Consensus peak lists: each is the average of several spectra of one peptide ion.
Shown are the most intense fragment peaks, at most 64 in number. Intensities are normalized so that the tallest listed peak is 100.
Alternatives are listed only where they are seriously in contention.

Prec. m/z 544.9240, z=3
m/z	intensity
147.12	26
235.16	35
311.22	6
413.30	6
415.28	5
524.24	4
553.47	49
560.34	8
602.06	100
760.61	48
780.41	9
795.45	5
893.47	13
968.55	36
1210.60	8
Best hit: IN[Deamidated]SDPHDIMAEVYK
Confidence in the match: 99%
Close rivals: -
Formula: C71H109N17O25S
Share of listed intensity explained: 80%
Bonds covered: 7 of 13
Stretches of unproven order: N2-D4, M9-Y13
Annotated peaks:
mz,ion
147.12,y1
413.30,b4-18
553.47,y9^2+
602.06,y10^2+
760.61,y13^2+
780.41,b7
893.47,b8
968.55,y8

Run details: This sample is of Zea mays origin. Fragmentation by HCD. Low-resolution MS/MS; allow 0.5 m/z on fragment masses.